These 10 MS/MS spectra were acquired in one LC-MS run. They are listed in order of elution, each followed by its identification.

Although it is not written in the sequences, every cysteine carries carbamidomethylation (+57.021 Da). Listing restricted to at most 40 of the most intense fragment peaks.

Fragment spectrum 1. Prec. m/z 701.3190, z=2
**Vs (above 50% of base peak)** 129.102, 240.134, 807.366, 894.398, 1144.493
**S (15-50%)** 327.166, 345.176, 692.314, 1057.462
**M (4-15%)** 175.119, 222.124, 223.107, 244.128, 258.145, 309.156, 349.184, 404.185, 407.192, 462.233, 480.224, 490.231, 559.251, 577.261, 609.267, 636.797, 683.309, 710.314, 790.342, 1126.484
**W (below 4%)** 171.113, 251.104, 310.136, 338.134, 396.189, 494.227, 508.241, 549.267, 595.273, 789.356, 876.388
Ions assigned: 175.12 (y1), 223.11 (int(SY-CO)), 240.13 (b2-H2O), 251.10 (int(SY)), 258.15 (b2), 327.17 (b3-H2O), 338.13 (int(SYS)), 345.18 (b3), 349.18 (y3), 404.19 (y7++), 480.22 (y4), 490.23 (b4-H2O), 508.24 (b4), 577.26 (b5-H2O), 595.27 (b5), 609.27 (y5), 636.80 (y11++), 710.31 (y6), 789.36 (y7-H2O), 790.34 (y7-NH3), 807.37 (y7), 876.39 (y8-H2O), 894.40 (y8), 1057.46 (y9), 1126.48 (y10-H2O), 1144.49 (y10)
Match: EKSYSPTEMSSR - almost certain
Mods: none | Molecular formula: C57H92N16O23S | Calculated monoisotopic mass: 1400.6242 Da | Observed mass: 1400.623 Da

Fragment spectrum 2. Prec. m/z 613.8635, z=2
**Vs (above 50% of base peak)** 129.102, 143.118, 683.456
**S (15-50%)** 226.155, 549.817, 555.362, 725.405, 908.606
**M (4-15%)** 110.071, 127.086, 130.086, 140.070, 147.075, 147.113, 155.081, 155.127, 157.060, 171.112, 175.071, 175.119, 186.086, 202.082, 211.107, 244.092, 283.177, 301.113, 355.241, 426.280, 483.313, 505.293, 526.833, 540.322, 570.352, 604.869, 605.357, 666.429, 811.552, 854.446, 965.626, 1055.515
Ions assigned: 127.09 (int(GP-CO)), 129.10 (y1-H2O), 130.09 (y1-NH3), 147.08 (a2), 147.11 (y1), 155.08 (int(GP)), 157.06 (b2-H2O), 175.07 (b2), 226.16 (int(PK)), 244.09 (b3-H2O), 283.18 (int(GPK)), 301.11 (b4-H2O), 483.31 (y9++), 505.29 (b10++), 526.83 (y10++), 570.35 (y11++), 605.36 (parent-NH3++), 666.43 (y6-NH3), 683.46 (y6), 811.55 (y7), 908.61 (y8), 965.63 (y9)
Match: SSSGPKPLVRAK - almost certain
Mods: none | Molecular formula: C53H95N17O16 | Calculated monoisotopic mass: 1225.7143 Da | Observed mass: 1225.712 Da

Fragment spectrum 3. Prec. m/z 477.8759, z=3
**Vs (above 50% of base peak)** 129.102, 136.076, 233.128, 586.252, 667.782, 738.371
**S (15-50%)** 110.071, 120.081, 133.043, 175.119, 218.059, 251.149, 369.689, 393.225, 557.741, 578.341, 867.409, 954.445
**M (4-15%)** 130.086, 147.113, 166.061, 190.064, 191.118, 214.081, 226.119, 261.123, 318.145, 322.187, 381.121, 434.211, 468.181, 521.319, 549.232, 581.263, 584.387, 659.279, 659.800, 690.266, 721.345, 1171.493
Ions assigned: 120.08 (immonium F), 133.04 (immonium C(cam)), 136.08 (immonium Y), 175.12 (y1), 190.06 (int(GC-CO)), 218.06 (int(GC)), 233.13 (a2), 261.12 (b2), 318.15 (b3), 322.19 (y2), 369.69 (y6++), 381.12 (int(YGC)), 393.23 (y3), 434.21 (y7++), 521.32 (y4), 549.23 (y9-NH3++), 557.74 (y9++), 578.34 (y5), 586.25 (y10++), 667.78 (y11++), 721.35 (y6-NH3), 738.37 (y6), 867.41 (y7), 954.45 (y8), 1171.49 (y10)
Match: PYGCSECGKAFR - almost certain
Mods: only the fixed ones | Molecular formula: C60H90N18O19S2 | Calculated monoisotopic mass: 1430.6071 Da | Observed mass: 1430.606 Da

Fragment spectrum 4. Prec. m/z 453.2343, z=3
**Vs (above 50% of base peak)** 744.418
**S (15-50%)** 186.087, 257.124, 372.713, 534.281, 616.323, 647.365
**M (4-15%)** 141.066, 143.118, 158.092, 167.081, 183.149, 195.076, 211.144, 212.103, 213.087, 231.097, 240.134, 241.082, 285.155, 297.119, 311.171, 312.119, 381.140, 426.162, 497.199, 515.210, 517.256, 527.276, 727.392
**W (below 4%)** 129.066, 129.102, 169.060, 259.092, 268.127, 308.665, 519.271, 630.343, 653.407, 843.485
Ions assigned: 129.10 (y1-H2O), 158.09 (int(AN-CO)), 183.15 (int(PL-CO)), 186.09 (int(AN)), 211.14 (int(PL)), 231.10 (a2), 241.08 (b2-H2O), 257.12 (int(ANA)), 259.09 (b2), 285.16 (int(NAV)), 312.12 (b3-H2O), 372.71 (y6++), 426.16 (b4-H2O), 497.20 (b5-H2O), 515.21 (b5), 517.26 (y4-NH3), 527.28 (int(PLCR)), 534.28 (y4), 630.34 (y5-NH3), 647.37 (y5), 727.39 (y6-NH3), 744.42 (y6), 843.49 (y7)
Match: EEANAVPLCRAK - highly likely
Mods: only the fixed ones | Molecular formula: C56H96N18O19S | Calculated monoisotopic mass: 1356.6820 Da | Observed mass: 1356.681 Da

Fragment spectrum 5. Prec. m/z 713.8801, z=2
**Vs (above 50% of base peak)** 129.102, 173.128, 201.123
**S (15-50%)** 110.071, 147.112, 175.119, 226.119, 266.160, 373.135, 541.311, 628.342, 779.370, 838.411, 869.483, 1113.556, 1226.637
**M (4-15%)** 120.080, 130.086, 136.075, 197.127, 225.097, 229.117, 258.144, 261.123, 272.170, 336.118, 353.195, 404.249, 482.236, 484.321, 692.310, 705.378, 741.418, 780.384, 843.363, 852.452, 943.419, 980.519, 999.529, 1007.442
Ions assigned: 110.07 (immonium H), 129.10 (y1-H2O), 130.09 (y1-NH3), 147.11 (y1), 173.13 (a2), 201.12 (b2), 225.10 (int(SH)), 229.12 (int(ID)), 258.14 (y2-H2O), 266.16 (int(HK)), 353.20 (int(SHK)), 373.14 (int(DEQ)), 404.25 (y3), 482.24 (int(SHKE)), 541.31 (y4), 628.34 (y5), 705.38 (parent-NH3++), 741.42 (y6), 852.45 (y7-NH3), 869.48 (y7), 980.52 (y8-H2O), 1113.56 (y9), 1226.64 (y10)
Match: SLIDEQLSHKEK - almost certain
Mods: none | Molecular formula: C61H103N17O22 | Calculated monoisotopic mass: 1425.7464 Da | Observed mass: 1425.746 Da

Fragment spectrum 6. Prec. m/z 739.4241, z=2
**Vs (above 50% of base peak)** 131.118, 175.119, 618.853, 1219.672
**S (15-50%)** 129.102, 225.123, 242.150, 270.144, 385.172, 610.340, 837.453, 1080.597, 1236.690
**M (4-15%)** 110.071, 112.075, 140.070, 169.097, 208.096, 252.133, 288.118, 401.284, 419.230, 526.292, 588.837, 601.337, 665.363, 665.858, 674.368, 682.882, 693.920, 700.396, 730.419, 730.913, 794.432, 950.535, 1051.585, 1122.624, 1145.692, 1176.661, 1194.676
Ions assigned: 110.07 (immonium H), 169.10 (int(PA)), 175.12 (y1), 225.12 (b2-NH3), 242.15 (b2), 252.13 (int(PAT-H2O)), 270.14 (int(PAT)), 401.28 (y3), 419.23 (y6-NH3++), 526.29 (y8-NH3++), 610.34 (y10-NH3++), 618.85 (y10++), 674.37 (y11-NH3++), 682.88 (y11++), 700.40 (y5-NH3), 730.42 (parent-H2O++), 730.91 (parent-NH3++), 837.45 (y6-NH3), 950.54 (y7-NH3), 1051.59 (y8-NH3), 1122.62 (y9-NH3), 1219.67 (y10-NH3), 1236.69 (y10)
Match: LQPATLHCRLLR - highly likely
Mods: only the fixed ones | Molecular formula: C64H112N22O16S | Calculated monoisotopic mass: 1476.8347 Da | Observed mass: 1476.834 Da

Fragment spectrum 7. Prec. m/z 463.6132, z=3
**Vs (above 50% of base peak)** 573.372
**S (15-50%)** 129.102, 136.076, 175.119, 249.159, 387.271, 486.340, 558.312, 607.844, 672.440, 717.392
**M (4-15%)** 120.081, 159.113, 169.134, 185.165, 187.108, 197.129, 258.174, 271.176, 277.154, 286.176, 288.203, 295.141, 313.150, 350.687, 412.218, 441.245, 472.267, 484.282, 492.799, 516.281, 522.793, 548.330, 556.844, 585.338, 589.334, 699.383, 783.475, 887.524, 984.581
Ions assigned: 136.08 (immonium Y), 159.11 (int(VS-CO)), 175.12 (y1), 187.11 (int(VS)), 249.16 (a2), 271.18 (y2-NH3), 277.15 (b2), 286.18 (int(VSV)), 288.20 (y2), 295.14 (int(PSQ-H2O)), 313.15 (int(PSQ)), 350.69 (b6-NH3++), 387.27 (y3), 412.22 (int(PSQV)), 441.25 (int(KPSQ)), 484.28 (y9-NH3++), 486.34 (y4), 492.80 (y9++), 548.33 (y10-NH3++), 556.84 (y10++), 573.37 (y5), 589.33 (b5), 672.44 (y6), 699.38 (b6-H2O), 717.39 (b6), 783.48 (y7-NH3), 887.52 (y8), 984.58 (y9)
Match: YLKPSQVSVVIR - almost certain
Mods: none | Molecular formula: C64H109N17O17 | Calculated monoisotopic mass: 1387.8187 Da | Observed mass: 1387.818 Da

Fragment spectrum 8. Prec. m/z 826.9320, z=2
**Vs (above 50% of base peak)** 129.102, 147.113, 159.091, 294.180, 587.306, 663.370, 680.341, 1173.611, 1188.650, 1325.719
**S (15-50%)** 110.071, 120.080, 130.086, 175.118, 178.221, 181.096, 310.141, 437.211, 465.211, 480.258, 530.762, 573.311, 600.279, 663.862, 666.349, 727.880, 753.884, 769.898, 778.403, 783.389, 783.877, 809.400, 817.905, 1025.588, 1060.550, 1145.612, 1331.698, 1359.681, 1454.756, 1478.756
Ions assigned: 110.07 (immonium H), 120.08 (immonium F), 129.10 (y1-H2O), 130.09 (y1-NH3), 147.11 (y1), 159.09 (immonium W), 181.10 (b2-H2O), 294.18 (y2), 310.14 (b3-H2O), 437.21 (a4), 465.21 (b4), 480.26 (y3), 530.76 (b8++), 587.31 (b9++), 663.37 (y9++), 680.34 (b10++), 727.88 (y10++), 753.88 (b11++), 769.90 (y11-NH3++), 778.40 (y11++), 1025.59 (y7), 1145.61 (a9), 1173.61 (b9), 1188.65 (y8), 1325.72 (y9), 1359.68 (b10), 1454.76 (y10)
Match: PTEHYYRLLWFK - almost certain
Mods: none | Molecular formula: C82H113N19O18 | Calculated monoisotopic mass: 1651.8511 Da | Observed mass: 1651.849 Da

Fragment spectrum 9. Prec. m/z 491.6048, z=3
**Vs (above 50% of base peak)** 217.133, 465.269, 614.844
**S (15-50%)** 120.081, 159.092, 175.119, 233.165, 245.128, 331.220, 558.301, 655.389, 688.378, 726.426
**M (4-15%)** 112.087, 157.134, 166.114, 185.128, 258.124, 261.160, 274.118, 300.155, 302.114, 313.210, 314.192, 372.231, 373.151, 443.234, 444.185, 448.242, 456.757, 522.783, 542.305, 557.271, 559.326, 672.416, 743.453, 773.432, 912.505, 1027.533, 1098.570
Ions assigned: 112.09 (immonium R-NH3), 120.08 (immonium F), 157.13 (int(LA-CO)), 159.09 (immonium W), 166.11 (y2++), 175.12 (y1), 185.13 (int(LA)), 217.13 (a2), 233.17 (int(FL-CO)), 245.13 (b2), 258.12 (int(WA)), 261.16 (int(FL)), 274.12 (int(DW-CO)), 300.16 (int(LAD)), 302.11 (int(DW)), 313.21 (y2-H2O), 314.19 (y2-NH3), 331.22 (y2), 372.23 (y6++), 373.15 (int(ADW)), 443.23 (y3-NH3), 444.19 (int(ADWA)), 456.76 (y7-NH3++), 465.27 (y7++), 522.78 (y8++), 542.31 (y4-NH3), 558.30 (y9++), 559.33 (y4), 614.84 (y10++), 655.39 (y5-NH3), 672.42 (y5), 688.38 (y11++), 726.43 (y6-NH3), 743.45 (y6), 912.51 (y7-NH3), 1027.53 (y8-NH3), 1098.57 (y9-NH3)
Match: PFLADWALVERR - almost certain
Mods: none | Molecular formula: C69H105N19O17 | Calculated monoisotopic mass: 1471.7936 Da | Observed mass: 1471.793 Da

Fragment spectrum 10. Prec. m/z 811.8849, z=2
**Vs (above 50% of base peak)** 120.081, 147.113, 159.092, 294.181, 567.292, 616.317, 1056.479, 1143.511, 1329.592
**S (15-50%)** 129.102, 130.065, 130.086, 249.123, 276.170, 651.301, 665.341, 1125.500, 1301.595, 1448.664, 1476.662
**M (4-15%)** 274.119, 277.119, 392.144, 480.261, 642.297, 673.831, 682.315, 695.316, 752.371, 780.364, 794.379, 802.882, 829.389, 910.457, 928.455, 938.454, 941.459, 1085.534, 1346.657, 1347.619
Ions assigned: 120.08 (immonium F), 129.10 (y1-H2O), 130.09 (y1-NH3), 147.11 (y1), 159.09 (immonium W), 249.12 (a2), 274.12 (int(SW)), 276.17 (y2-H2O), 277.12 (b2), 294.18 (y2), 392.14 (b3), 480.26 (y3), 567.29 (y4), 616.32 (y9++), 673.83 (y10++), 682.32 (y5), 695.32 (b5), 794.38 (b6), 802.88 (parent-H2O++), 829.39 (y6), 928.46 (y7), 941.46 (b7), 1056.48 (b8), 1125.50 (b9-H2O), 1143.51 (b9), 1301.60 (a10), 1329.59 (b10), 1346.66 (y10), 1448.66 (a11), 1476.66 (b11)
Match: FEDFRVFDSWFK - almost certain
Mods: none | Molecular formula: C80H103N17O20 | Calculated monoisotopic mass: 1621.7565 Da | Observed mass: 1621.755 Da

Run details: Recorded for this sample: run type: standard. Spectra were acquired by HCD fragmentation. Sample: chemically synthesised peptides.